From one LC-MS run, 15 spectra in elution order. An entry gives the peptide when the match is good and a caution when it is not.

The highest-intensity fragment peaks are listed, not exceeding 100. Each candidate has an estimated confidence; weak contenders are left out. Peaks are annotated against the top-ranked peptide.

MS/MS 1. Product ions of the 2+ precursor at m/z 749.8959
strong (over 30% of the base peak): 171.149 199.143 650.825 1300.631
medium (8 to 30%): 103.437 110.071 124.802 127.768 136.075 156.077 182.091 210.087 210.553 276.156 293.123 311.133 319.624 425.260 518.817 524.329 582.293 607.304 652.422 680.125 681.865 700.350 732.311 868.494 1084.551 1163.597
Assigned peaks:
y_1 156.08
y_3 425.26
y_4 524.33
y_5 652.42
y_7 868.49
y_10++ 607.30
y_11 1300.63
y_11++ 650.83
y_12++ 700.35
b_2 199.14
a_2 171.15
imm H 110.07
Top hit: VVSETN[+0.9840]DTKVLRH (confidence 0.98)
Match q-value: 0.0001
Protein match: Keratin, type I cytoskeletal 18 (KRT18, P05783)

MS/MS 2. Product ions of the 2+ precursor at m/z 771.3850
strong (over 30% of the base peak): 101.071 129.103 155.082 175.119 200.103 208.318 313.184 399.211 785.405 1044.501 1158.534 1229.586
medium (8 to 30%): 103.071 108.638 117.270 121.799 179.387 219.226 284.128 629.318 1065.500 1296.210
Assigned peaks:
y_1 175.12
y_3 399.21
y_5 629.32
y_7 785.41
y_10 1158.53
y_11 1229.59
b_3 313.18
b_10 1044.50
internal AQ 200.10
imm Q 101.07
Top hit: LAQANGW[+15.9949]GVMVSHR (confidence 0.70); alternatively another sequence or form (confidence 0.30)

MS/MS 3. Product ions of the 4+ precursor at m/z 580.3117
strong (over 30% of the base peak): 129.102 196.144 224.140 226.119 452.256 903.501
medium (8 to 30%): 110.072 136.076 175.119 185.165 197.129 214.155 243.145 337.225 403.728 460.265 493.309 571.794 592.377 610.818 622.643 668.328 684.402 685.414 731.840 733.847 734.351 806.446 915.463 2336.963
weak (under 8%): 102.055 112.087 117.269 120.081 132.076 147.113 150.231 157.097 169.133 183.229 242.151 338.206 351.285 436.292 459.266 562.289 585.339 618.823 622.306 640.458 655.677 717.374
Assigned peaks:
y_1 175.12
y_6 806.45
y_6++ 403.73
y_7 903.50
y_7++ 452.26
y_10++ 610.82
y_11++ 668.33
y_12++ 733.85
y_16+++ 622.31
b_2 242.15
b_2-H2O 224.14
b_3-H2O 337.23
b_3-NH3 338.21
b_4-H2O 436.29
b_5-H2O 493.31
b_6-H2O 592.38
a_2 214.16
internal VG-CO 129.10
internal VG 157.10
internal NK 243.15
imm E 102.06
imm R-NH3 112.09
imm Y 136.08
y_16+++ M+1 622.64
y_12++ M+1 734.35
Top hit: QLIVGVNKMDSTEPPYSQK[+28.0313]R (confidence 0.35); alternatively another sequence or form (confidence 0.65)

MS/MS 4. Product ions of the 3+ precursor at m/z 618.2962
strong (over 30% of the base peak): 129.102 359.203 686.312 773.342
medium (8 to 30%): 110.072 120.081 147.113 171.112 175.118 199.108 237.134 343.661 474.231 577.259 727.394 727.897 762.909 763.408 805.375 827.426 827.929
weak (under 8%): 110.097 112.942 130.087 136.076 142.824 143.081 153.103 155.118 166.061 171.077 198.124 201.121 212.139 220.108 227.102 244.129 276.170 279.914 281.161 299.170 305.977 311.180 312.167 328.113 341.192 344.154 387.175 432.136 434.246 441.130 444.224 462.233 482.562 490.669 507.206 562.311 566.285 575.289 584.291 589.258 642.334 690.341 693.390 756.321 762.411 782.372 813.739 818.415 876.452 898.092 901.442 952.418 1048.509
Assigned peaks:
y_1 175.12
y_3 359.20
y_4 474.23
y_5 589.26
y_6 686.31
y_6++ 343.66
y_7 773.34
y_7++ 387.18
y_8 901.44
y_9 1048.51
b_2 171.08
b_3 299.17
b_4 462.23
b_5 577.26
b_6 690.34
b_7 805.38
b_10++ 584.29
y_3-H2O 341.19
y_7-NH3 756.32
b_3-H2O 281.16
b_4-H2O 444.22
b_10-H2O++ 575.29
a_2 143.08
internal FK 276.17
internal PDD 328.11
internal YDLD 507.21
imm F 120.08
imm Y 136.08
Top hit: [+26.0157]-SGKYDLDFKSPDDPSR (confidence 0.85); alternatively another sequence or form (confidence 0.15)
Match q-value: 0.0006
Protein match: Alpha-enolase (ENO1, P06733)

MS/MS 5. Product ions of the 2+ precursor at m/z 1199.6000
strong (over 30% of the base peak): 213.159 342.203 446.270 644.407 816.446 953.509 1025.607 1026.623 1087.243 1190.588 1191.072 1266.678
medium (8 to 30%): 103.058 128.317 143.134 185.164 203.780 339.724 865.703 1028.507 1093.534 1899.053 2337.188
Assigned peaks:
y_4 446.27
y_6 644.41
y_8 816.45
y_9 953.51
y_12 1266.68
y_19++ 1028.51
b_2 213.16
b_3 342.20
a_2 185.16
precursor-NH3++ 1190.59
Top hit: IVEVNGVC[+57.0215]MEGKQHGDVVSAIR with an M+1 precursor (confidence 0.70); alternatively IVEVN[+0.9840]GVC[+57.0215]MEGKQHGDVVSAIR (confidence 0.20)
The 1 Da shift has two readings: isotope or deamidation.
Protein match: Na(+)/H(+) exchange regulatory cofactor NHE-RF1 (NHERF1, O14745)

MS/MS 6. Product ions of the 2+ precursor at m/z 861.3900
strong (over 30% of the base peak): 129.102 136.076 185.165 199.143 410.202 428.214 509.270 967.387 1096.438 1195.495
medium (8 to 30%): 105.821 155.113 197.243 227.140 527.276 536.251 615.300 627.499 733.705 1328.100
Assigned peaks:
y_4 536.25
y_8 967.39
y_9 1096.44
y_10 1195.50
b_2 227.14
b_5 428.21
b_6 527.28
b_5-H2O 410.20
b_6-H2O 509.27
a_2 199.14
Top hit: [+26.0157]-ISGGSVVEMQGDEMTR (confidence 0.40); alternatively another sequence or form (confidence 0.60)

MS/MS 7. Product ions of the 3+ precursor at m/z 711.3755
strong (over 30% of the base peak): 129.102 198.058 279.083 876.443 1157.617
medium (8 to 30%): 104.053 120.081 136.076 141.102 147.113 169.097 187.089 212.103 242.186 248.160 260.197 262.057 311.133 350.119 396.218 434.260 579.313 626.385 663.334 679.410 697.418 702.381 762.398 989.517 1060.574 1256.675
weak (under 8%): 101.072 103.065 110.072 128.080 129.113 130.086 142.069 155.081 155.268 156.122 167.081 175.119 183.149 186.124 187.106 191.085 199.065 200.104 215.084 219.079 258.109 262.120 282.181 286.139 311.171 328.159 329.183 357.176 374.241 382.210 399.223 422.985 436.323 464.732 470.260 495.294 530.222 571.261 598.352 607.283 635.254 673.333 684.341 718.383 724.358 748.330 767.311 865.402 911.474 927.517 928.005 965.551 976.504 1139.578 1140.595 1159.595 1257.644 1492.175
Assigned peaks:
y_1 147.11
y_2 248.16
y_4 434.26
y_6 663.33
y_7 762.40
y_9 989.52
y_10 1060.57
y_11 1157.62
y_11++ 579.31
y_18++ 927.52
b_2 279.08
b_3 350.12
b_6 635.25
b_7 748.33
b_8 876.44
b_12 1256.68
y_1-H2O 129.10
y_1-NH3 130.09
y_11-NH3 1140.60
b_2-CH4SO 215.08
b_7-CH4SO 684.34
internal PAI 282.18
internal N[+0.9840]GI 286.14
internal NVN 328.16
internal AN[+0.9840]GI 357.18
internal N[+0.9840]GIL 399.22
internal PAINV 495.29
imm M 104.05
Top hit: MM[+15.9949]AN[+0.9840]GILKVPAINVNDSVTK (confidence 0.85); alternatively M[+15.9949]MAN[+0.9840]GILKVPAINVNDSVTK (confidence 0.10)
Same sequence; the site is what is uncertain.
Protein match: Adenosylhomocysteinase (AHCY, P23526)

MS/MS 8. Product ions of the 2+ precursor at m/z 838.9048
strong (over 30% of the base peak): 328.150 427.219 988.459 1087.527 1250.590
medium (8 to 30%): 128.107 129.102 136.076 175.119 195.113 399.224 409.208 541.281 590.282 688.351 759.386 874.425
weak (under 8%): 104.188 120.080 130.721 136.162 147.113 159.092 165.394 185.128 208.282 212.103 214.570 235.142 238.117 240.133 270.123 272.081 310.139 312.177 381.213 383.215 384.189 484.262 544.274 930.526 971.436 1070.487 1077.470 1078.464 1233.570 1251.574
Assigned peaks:
y_1 175.12
y_2 312.18
y_3 383.22
y_4 484.26
y_5 541.28
y_6 688.35
y_7 759.39
y_9 988.46
y_10 1087.53
y_11 1250.59
b_3 328.15
b_4 427.22
b_5 590.28
y_11-NH3 1233.57
b_2-H2O 195.11
b_3-H2O 310.14
b_4-H2O 409.21
a_1 128.11
a_2 185.13
a_4 399.22
imm F 120.08
imm Y 136.08
Top hit: [+42.0106]-LGDVYVNDAFGTAHR (confidence 0.85); alternatively another sequence or form (confidence 0.15)
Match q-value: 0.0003

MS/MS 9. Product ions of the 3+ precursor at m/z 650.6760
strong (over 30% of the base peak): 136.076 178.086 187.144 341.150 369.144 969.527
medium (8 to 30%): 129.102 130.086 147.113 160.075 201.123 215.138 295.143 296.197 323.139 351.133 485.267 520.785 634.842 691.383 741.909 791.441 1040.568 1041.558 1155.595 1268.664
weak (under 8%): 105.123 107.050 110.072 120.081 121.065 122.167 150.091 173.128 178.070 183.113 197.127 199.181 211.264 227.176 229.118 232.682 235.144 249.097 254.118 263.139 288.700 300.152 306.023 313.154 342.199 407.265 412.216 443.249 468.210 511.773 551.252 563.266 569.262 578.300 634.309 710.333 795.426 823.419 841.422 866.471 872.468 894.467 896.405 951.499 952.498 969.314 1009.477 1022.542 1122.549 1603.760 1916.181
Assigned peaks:
y_1 147.11
y_3 407.27
y_7 872.47
y_8 969.53
y_8++ 485.27
y_9 1040.57
y_9++ 520.79
y_10 1155.60
y_10++ 578.30
y_11 1268.66
y_11++ 634.84
y_12++ 691.38
y_13++ 741.91
y_14++ 791.44
b_2 369.14
b_3 468.21
b_4 569.26
b_6 795.43
y_1-H2O 129.10
y_1-NH3 130.09
y_8-NH3 952.50
y_9-H2O 1022.54
y_9-H2O++ 511.77
b_2-H2O 351.13
b_4-H2O 551.25
a_1 178.09
a_2 341.15
internal VT-CO 173.13
internal VT-H2O 183.11
internal TI-CO 187.14
internal TI-H2O 197.13
internal II-CO 199.18
internal VT 201.12
internal TI 215.14
internal II 227.18
internal ID 229.12
internal YV-CO 235.14
internal YV 263.14
internal TIID 443.25
internal PGHRD 563.27
internal PGHRDF 710.33
imm H 110.07
imm F 120.08
imm Y 136.08
Top hit: [+42.0106]-YYVTIIDAPGHRDFIK (confidence 0.80); alternatively another sequence or form (confidence 0.20)

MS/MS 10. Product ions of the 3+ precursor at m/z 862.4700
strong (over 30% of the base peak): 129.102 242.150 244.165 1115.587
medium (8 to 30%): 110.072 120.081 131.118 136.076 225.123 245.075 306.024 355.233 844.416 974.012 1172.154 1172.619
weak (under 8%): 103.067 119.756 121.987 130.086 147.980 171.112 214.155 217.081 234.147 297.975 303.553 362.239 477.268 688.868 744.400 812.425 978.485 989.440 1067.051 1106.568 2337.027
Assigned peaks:
y_2 234.15
y_3 362.24
y_4 477.27
y_18++ 974.01
y_19++ 1067.05
y_20++ 1115.59
y_21++ 1172.15
b_2 242.15
b_3 355.23
y_1-H2O 129.10
y_1-NH3 130.09
y_20-H2O++ 1106.57
b_2-NH3 225.12
b_9-H2O 978.49
b_12-H2O++ 688.87
a_2 214.16
Top hit: IQLPWDSVGRLEVGTETIIDKSK with an M+1 precursor (confidence 0.90)
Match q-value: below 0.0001
Protein match: Hydroxymethylglutaryl-CoA synthase, mitochondrial (HMGCS2, P54868)

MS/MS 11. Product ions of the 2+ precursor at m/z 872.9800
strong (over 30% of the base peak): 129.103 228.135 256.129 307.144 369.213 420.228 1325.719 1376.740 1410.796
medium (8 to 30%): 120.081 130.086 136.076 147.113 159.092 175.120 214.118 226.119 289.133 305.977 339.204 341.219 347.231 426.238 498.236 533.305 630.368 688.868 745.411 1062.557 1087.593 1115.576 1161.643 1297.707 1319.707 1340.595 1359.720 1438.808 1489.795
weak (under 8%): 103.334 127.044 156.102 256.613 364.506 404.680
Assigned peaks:
y_1 147.11
y_2 307.14
y_3 420.23
y_4 533.31
y_5 630.37
y_8 1062.56
y_9 1161.64
y_11 1319.71
y_12 1376.74
y_12++ 688.87
y_13 1489.80
y_13++ 745.41
b_2 256.13
b_3 369.21
b_4 426.24
b_10 1115.58
b_12 1325.72
b_13 1438.81
y_1-H2O 129.10
y_1-NH3 130.09
y_2-H2O 289.13
y_12-NH3 1359.72
a_2 228.14
a_3 341.22
a_10 1087.59
imm F 120.08
Top hit: [+27.9949]-NILGGTVFREPIIC[+57.0215]K (confidence 0.90)
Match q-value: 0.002
Protein match: Isocitrate dehydrogenase [NADP], mitochondrial (IDH2, P48735)

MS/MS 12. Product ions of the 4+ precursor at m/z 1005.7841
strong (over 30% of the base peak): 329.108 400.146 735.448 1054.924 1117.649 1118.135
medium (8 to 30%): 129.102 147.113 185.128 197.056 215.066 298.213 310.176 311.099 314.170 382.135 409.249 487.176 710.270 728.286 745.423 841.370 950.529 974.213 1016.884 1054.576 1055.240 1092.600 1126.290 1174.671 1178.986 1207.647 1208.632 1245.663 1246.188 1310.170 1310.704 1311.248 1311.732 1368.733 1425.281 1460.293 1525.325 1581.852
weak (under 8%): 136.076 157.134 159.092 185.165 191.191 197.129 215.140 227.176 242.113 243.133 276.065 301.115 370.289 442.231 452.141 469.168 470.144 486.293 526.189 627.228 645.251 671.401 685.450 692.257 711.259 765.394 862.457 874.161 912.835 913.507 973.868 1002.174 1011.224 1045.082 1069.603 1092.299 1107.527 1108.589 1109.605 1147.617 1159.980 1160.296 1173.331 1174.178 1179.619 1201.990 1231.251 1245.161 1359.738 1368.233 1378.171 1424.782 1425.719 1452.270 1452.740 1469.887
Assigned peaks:
y_1 147.11
y_2 310.18
y_3 409.25
y_7 862.46
y_11++ 671.40
y_12 1469.89
y_12++ 735.45
y_19++ 1117.65
y_19+++ 745.42
y_20++ 1174.18
y_22+++ 874.16
y_23++ 1368.23
y_24++ 1424.78
y_25++ 1460.29
y_25+++ 973.87
y_26+++ 1016.88
y_27+++ 1054.58
y_28+++ 1092.30
y_32+++ 1207.65
b_2 215.07
b_3 329.11
b_4 400.15
b_5 487.18
b_7 645.25
y_1-H2O 129.10
y_23-NH3++ 1359.74
b_2-H2O 197.06
b_3-H2O 311.10
b_4-H2O 382.14
b_5-H2O 469.17
b_5-NH3 470.14
b_6-H2O 526.19
b_7-H2O 627.23
b_8-H2O 728.29
b_9-H2O 841.37
a_3 301.12
internal AL-CO 157.13
internal AL 185.13
internal TL-H2O 197.13
internal TL 215.14
internal LL 227.18
internal LE 243.13
internal DC[+57.0215] 276.07
internal LEA 314.17
internal PTDK 442.23
imm Y 136.08
y_20++ M+1 1174.67
y_24++ M+1 1425.28
Top hit: [+42.0106]-DGNASGTTLLEALDC[+57.0215]ILPPTRPTDKPLRLPLQDVYK (confidence 0.90)
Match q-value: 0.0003

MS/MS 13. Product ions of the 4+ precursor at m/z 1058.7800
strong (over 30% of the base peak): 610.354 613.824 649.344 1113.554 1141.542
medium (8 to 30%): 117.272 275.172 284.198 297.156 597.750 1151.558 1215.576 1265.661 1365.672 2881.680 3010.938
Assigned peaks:
y_3 275.17
y_10 1151.56
y_20++ 1141.54
b_10 1113.55
b_11++ 613.82
b_12++ 649.34
internal GIL 284.20
internal PAQ 297.16
internal PKDVGI 610.35
Top hit: TDTWPKDVGILALEVYFPAQYVDQTDLEKYNNVEAGK with an M+2 precursor (confidence 0.55); alternatively another sequence or form (confidence 0.45)

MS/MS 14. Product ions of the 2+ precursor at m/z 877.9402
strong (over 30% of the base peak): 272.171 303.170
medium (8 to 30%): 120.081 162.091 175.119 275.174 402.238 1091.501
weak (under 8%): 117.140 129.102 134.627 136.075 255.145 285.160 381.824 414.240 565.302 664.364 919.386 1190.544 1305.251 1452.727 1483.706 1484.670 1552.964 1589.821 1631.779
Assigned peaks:
y_1 175.12
y_2 272.17
y_9 1091.50
b_2 303.17
b_3 402.24
b_4 565.30
b_5 664.36
b_12 1483.71
y_2-NH3 255.15
b_2-H2O 285.16
a_1 162.09
a_2 275.17
imm F 120.08
imm Y 136.08
Top hit: [+42.0106]-FLVYVANFDEKDPR (confidence 0.35); alternatively another sequence or form (confidence 0.65)

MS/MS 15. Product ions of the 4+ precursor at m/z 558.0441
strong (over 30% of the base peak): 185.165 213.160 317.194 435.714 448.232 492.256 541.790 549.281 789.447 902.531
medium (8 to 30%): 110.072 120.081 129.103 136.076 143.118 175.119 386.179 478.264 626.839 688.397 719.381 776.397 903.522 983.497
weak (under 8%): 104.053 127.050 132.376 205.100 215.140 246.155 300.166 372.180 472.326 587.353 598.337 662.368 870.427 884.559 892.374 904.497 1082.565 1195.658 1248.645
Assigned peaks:
y_1 175.12
y_2 246.16
y_3 317.19
y_4 448.23
y_5 549.28
y_6 662.37
y_7 719.38
y_8 776.40
b_6++ 386.18
b_7 870.43
b_7++ 435.71
b_8 983.50
b_8++ 492.26
b_9 1082.57
b_9++ 541.79
b_10 1195.66
b_10++ 598.34
b_11++ 626.84
y_3-NH3 300.17
internal VL-CO 185.17
internal VL 213.16
internal IT 215.14
imm M 104.05
imm H 110.07
imm Y 136.08
Top hit: ARNHYEVLVLGGGSGGITMAAR (confidence 0.99)
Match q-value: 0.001
Protein match: Sulfide:quinone oxidoreductase, mitochondrial (SQOR, Q9Y6N5)
Cleavage: one end was not made by the enzyme

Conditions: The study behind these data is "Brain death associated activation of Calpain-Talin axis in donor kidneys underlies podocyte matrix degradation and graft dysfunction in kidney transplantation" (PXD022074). Species: Homo sapiens. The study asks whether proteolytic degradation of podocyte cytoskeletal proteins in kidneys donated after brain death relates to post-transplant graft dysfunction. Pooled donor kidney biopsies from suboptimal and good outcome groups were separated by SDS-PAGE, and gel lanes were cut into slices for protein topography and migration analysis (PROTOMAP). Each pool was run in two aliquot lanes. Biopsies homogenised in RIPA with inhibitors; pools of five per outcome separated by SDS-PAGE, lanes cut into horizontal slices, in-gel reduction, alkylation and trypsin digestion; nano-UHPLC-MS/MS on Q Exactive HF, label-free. Sample conditions: run type: fraction series; material: kidney cortex biopsy, pooled; fraction: gel slice 14. Proteins were proteolysed with trypsin. Spectra from Q Exactive HF.